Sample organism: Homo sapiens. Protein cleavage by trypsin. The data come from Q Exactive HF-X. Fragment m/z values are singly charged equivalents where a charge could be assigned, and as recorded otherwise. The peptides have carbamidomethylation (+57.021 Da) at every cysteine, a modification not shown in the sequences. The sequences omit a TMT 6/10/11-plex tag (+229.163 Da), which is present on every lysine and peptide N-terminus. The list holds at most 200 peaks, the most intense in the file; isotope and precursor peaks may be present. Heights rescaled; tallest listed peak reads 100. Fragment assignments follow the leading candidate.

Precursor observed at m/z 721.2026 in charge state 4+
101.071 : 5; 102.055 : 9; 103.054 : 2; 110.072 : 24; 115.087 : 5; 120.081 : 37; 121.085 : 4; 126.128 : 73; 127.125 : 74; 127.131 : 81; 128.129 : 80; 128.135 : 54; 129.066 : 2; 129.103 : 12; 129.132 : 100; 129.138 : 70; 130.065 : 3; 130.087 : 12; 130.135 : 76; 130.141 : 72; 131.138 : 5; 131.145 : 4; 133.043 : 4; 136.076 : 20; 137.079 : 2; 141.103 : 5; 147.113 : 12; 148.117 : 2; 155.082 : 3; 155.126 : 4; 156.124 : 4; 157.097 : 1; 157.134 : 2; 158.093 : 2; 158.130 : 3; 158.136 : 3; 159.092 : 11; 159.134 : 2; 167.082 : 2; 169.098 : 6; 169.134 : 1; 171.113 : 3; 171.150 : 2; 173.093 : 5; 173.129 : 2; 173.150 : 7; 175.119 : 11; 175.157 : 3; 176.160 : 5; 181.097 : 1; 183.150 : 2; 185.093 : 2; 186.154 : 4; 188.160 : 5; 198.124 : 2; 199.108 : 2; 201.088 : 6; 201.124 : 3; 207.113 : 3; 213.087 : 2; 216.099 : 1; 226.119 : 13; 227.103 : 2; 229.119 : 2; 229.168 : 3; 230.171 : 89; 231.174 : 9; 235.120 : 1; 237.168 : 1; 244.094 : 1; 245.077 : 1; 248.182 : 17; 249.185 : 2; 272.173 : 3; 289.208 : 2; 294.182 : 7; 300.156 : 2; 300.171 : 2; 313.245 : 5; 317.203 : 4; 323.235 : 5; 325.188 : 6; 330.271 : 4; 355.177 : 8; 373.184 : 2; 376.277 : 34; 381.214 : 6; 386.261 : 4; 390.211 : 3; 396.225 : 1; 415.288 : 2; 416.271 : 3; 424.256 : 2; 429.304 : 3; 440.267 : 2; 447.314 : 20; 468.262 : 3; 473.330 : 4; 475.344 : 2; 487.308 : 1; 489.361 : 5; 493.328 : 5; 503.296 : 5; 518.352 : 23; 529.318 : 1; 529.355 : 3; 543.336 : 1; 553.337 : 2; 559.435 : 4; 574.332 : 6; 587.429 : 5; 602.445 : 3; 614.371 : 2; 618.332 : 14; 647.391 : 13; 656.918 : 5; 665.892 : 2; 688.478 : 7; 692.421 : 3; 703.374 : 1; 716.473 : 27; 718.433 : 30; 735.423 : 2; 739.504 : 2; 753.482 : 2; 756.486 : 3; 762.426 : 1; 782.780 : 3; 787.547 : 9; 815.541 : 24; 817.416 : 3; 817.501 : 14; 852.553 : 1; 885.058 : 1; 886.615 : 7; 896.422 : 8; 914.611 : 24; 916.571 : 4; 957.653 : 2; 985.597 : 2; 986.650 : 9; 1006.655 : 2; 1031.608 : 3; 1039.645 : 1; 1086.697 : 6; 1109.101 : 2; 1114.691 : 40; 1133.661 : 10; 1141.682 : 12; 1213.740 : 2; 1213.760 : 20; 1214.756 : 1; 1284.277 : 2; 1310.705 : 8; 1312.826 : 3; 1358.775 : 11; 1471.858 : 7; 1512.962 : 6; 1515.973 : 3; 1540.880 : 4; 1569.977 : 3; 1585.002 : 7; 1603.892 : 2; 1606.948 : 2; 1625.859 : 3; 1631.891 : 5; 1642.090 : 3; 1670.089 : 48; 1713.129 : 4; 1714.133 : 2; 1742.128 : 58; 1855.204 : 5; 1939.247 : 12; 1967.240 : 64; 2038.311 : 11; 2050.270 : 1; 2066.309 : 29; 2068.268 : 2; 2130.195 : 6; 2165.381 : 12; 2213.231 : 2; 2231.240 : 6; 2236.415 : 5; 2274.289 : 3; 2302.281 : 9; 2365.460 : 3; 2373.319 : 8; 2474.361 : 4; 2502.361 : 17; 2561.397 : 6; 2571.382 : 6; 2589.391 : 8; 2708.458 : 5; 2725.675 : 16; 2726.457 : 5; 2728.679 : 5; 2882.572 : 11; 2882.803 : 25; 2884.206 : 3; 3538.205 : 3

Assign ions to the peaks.
101.071: imm Q
102.055: imm E
126.128: tag reporter
127.125: tag reporter
127.131: tag reporter
128.129: tag reporter
128.135: tag reporter
129.132: tag reporter
129.138: tag reporter
130.135: tag reporter
130.141: tag reporter
131.138: tag reporter
131.145: tag reporter
230.171: cleaved tag
231.174: cleaved tag iso1
300.156: int VAE
325.188: int PQV
376.277: y1
396.225: int APQV
424.256: int PQVV
429.304: y2-18
447.314: y2
493.328: b5^2+
518.352: y3
559.435: a1
587.429: b1
647.391: y4
656.918: b8^2+
688.478: a2
716.473: b2
718.433: y5
787.547: a3
815.541: b3
817.501: y6
886.615: a4
914.611: b4
916.571: y7
1086.697: a6
1114.691: b6
1141.682: y9
1213.760: b7
1214.756: b7 iso1
1312.826: b8
1569.977: y11
1642.090: a9
1670.089: b9

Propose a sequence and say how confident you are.
KEVVAEVVKAPQVVAEAAK [99%]

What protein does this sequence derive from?
H/ACA ribonucleoprotein complex subunit DKC1 (DKC1, O60832), residues 425 to 443.

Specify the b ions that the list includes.
b1, b2, b3, b4, b5, b6, b7, b8 and b9.